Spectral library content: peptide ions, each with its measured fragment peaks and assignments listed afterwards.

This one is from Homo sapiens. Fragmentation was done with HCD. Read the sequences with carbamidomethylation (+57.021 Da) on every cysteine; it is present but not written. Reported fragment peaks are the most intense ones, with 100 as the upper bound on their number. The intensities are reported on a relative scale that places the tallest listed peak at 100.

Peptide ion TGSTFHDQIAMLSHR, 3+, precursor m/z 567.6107
"101.072","21" = imm Q
"102.056","13"
"104.054","20" = imm M
"110.072","87" = imm H
"120.081","57" = imm F
"127.087","9"
"129.066","9"
"129.103","50"
"130.087","20"
"131.082","34" = a2
"133.043","7"
"136.076","57"
"141.103","9"
"143.118","10"
"144.077","12"
"147.113","31"
"157.098","9"
"157.134","11" = IA-CO internal
"159.077","53" = b2
"159.092","13"
"159.113","14"
"169.098","11"
"171.113","9"
"171.150","10"
"173.129","17" = LS-CO internal
"175.120","64" = y1
"183.150","9"
"185.129","7" = IA internal
"185.165","14"
"187.072","7"
"197.129","8"
"199.181","33"
"201.124","17" = LS internal
"204.135","11"
"211.145","7"
"215.140","10"
"217.138","9"
"225.099","9" = SH internal
"226.118","8"
"227.103","7"
"227.176","14"
"228.098","8" = b3-H2O
"234.145","12"
"235.145","8"
"237.136","12"
"242.150","7" = QI internal
"243.135","7"
"244.094","7" = DQ internal
"246.109","8" = b3
"251.151","13"
"253.094","11" = HD internal
"256.651","8" = y4++
"262.152","16"
"312.179","14" = y2
"322.172","8" = y5++
"358.162","8"
"384.188","9"
"399.211","71" = y3
"428.684","10" = b8-H2O++
"437.690","13" = b8++
"471.723","8"
"480.234","15"
"483.257","25"
"494.232","8"
"512.295","79" = y4
"526.263","9"
"535.268","55"
"557.280","14"
"561.337","7"
"596.342","14"
"603.348","10"
"604.304","34" = y10++
"616.305","10"
"634.316","32"
"643.338","93" = y5
"667.014","15"
"677.841","12" = y11++
"706.301","22"
"708.410","9"
"714.373","100" = y6
"724.406","11"
"728.365","8" = y12++
"746.313","9" = b7
"771.879","25" = y13++
"791.383","7" = y14-H2O++
"800.390","27" = y14++
"827.458","19" = y7
"847.413","8"
"848.419","8"
"856.357","12" = b8-H2O
"862.392","18"
"874.371","47" = b8
"880.457","13"
"939.420","9"
"955.516","16" = y8
"975.476","7"
"987.455","11" = b9
"1058.493","16" = b10
"1070.547","23" = y9
"1207.606","8" = y10
Confidence: high, 99%

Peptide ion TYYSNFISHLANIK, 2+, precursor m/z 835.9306
"101.071","4"
"102.055","3"
"110.072","10" = imm H
"120.081","15" = imm F
"129.102","12" = y1-H2O
"130.086","11" = y1-NH3
"136.076","50" = imm Y
"143.118","5"
"147.113","23" = y1
"157.134","3"
"159.092","4"
"171.113","3"
"173.128","3" = IS-CO internal
"175.119","6"
"186.087","3" = AN internal
"192.102","3"
"193.097","4"
"199.181","3"
"200.139","4" = NI-CO internal
"201.123","5" = IS internal
"202.083","3" = SN internal
"223.108","3" = YS-CO internal
"225.098","4" = SH internal
"227.103","3"
"228.134","9" = NI internal
"234.124","3"
"237.123","100" = a2
"243.134","4"
"251.103","7" = YS internal
"251.150","3" = HL internal
"260.197","9" = y2
"265.118","63" = b2
"276.135","5"
"293.113","7"
"299.139","4" = YY-CO internal
"299.171","3" = LAN internal
"327.134","3" = YY internal
"338.182","5" = ISH internal
"341.219","5"
"349.151","4" = SNF internal
"357.213","2" = y3-NH3
"365.146","6" = YSN internal
"374.239","10" = y3
"409.219","3" = SHLA internal
"428.182","9" = b3
"445.277","16" = y4
"448.183","3"
"484.220","3"
"497.204","3" = b4-H2O
"512.214","4" = YSNF internal
"515.215","4" = b4
"520.242","3"
"522.306","2"
"523.263","5"
"552.207","3"
"558.360","10" = y5
"578.827","3" = y10++
"594.221","3"
"615.315","3"
"622.344","8" = y11++
"633.324","3"
"636.348","7"
"665.288","3"
"666.328","2"
"695.361","4" = y12-NH3++
"695.421","11" = y6
"703.875","21" = y12++
"749.430","3"
"759.303","3" = b6-NH3
"776.324","6" = b6
"782.452","32" = y7
"785.405","4" = y13++
"794.367","10"
"799.410","4"
"811.392","6"
"812.398","7"
"827.423","7" = parent-NH3++
"870.448","3"
"895.536","25" = y8
"924.477","6"
"925.481","11"
"984.494","3"
"1033.509","2"
"1037.569","4"
"1038.564","7"
"1042.605","13" = y9
"1097.574","3"
"1113.502","3" = b9
"1147.550","5"
"1156.651","13" = y10
"1226.638","3"
"1243.682","26" = y11
"1260.647","3"
"1261.643","4"
"1265.697","3"
"1297.616","3" = b11
"1389.726","5" = y12-NH3
"1406.743","18" = y12
"1411.665","6" = b12
"1525.745","2"
Confidence: high, 99%

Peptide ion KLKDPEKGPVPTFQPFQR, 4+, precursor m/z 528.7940
"120.081","34" = imm F
"127.086","2" = GP-CO internal
"129.102","16"
"129.111","1"
"155.081","3" = GP internal
"165.102","5"
"169.134","3"
"171.112","5" = PT-CO internal
"175.118","9" = y1
"181.097","6" = PT-H2O internal
"197.163","1"
"199.107","7" = PT internal
"209.092","1" = PE-H2O internal
"217.133","4" = PF-CO internal
"226.118","4" = QP internal
"227.101","3" = PE internal
"231.111","1"
"242.185","4" = b2
"244.129","1" = KD internal
"245.129","2" = PF internal
"259.107","1"
"274.152","12" = y4++
"276.133","9" = FQ internal
"286.150","3" = y2-NH3
"288.202","1"
"303.177","7" = y2
"328.162","3"
"329.176","5"
"337.222","1"
"339.201","1"
"356.197","1"
"357.213","1" = LKD internal
"370.279","3" = b3
"373.185","3" = FQP internal
"382.236","3"
"387.902","2"
"415.912","1"
"450.243","12" = y3
"459.262","1"
"464.602","1"
"467.294","6" = b4-H2O
"469.288","1"
"474.235","3" = PTFQ internal
"479.944","1" = b13+++
"485.309","6" = b4
"531.276","3"
"538.313","2" = b10-NH3++
"546.824","5" = b10++
"547.297","100" = y4
"580.347","3"
"597.847","3"
"608.340","4" = PEKGPV internal
"620.859","1"
"631.876","1"
"636.864","5" = b12-H2O++
"645.874","4" = b12++
"646.370","5" = b12++ isotope
"657.352","1"
"658.331","8" = y5-NH3
"661.873","1"
"675.356","7" = y5
"710.898","1" = b13-NH3++
"711.401","4" = b6
"719.408","4" = b13++
"723.363","1"
"727.919","1"
"728.421","3"
"822.421","1" = y6
"823.441","1" = b15-NH3++
"923.472","1" = y7
"1092.629","3" = b10
"1093.646","3"
Confidence: high, 99%

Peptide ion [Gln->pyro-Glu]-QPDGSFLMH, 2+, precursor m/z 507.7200
"110.072","22" = imm H
"120.082","13" = imm F
"127.051","2" = GS-H2O internal
"129.103","3"
"136.077","6"
"143.119","2"
"145.062","6" = GS internal
"147.114","2"
"156.078","100" = y1
"159.093","2"
"169.135","1"
"171.114","2"
"173.057","9" = DG internal
"173.130","9"
"175.120","6"
"181.098","46" = a2
"185.093","2" = PD-CO internal
"191.083","2" = b2-H2O
"196.072","2"
"201.125","5"
"207.101","1"
"207.118","2"
"209.094","81" = b2
"213.089","2" = PD internal
"214.084","7"
"224.068","3"
"232.094","8"
"233.166","4" = FL-CO internal
"235.109","3" = SF internal
"241.113","2"
"242.079","18" = DGS-H2O internal
"260.089","8" = DGS internal
"261.161","7" = FL internal
"269.108","14" = y2-H2O
"274.117","3"
"286.158","2"
"287.119","62" = y2
"288.206","3"
"292.132","2" = GSF internal
"296.126","2" = a3
"324.121","15" = b3
"336.120","2"
"337.161","3" = y6-H2O++
"343.142","3"
"348.194","5" = SFL internal
"353.149","4" = a4
"361.153","3"
"363.133","2" = b4-H2O
"365.165","1"
"366.132","5"
"381.143","12" = b4
"385.670","3"
"389.148","4"
"394.676","3" = y7-H2O++
"398.169","1"
"400.204","35" = y3
"404.159","4"
"405.217","3" = GSFL internal
"407.159","2" = DGSF internal
"407.248","7"
"413.736","2"
"422.169","6"
"423.153","6"
"432.154","7"
"440.179","4" = a5
"448.947","2"
"450.165","30" = b5-H2O
"468.176","9" = b5
"483.271","5"
"484.223","1"
"492.249","2"
"498.724","2" = parent-H2O++
"502.233","4"
"520.245","4"
"547.274","41" = y4
"551.228","4"
"564.804","8"
"569.238","6"
"579.225","2"
"597.234","7" = b6-H2O
"601.408","4"
"609.318","2"
"615.323","2"
"616.305","3"
"617.298","2" = PDGSFL internal
"621.345","3"
"633.270","2"
"634.306","14" = y5
"651.287","2"
"668.311","2"
"669.871","2"
"670.376","3"
"673.316","5" = y6-H2O
"691.327","14" = y6
"716.426","5"
"770.331","3"
"788.344","10" = y7-H2O
"806.355","16" = y7
"813.488","8"
"844.482","3"
Confidence: high, 99%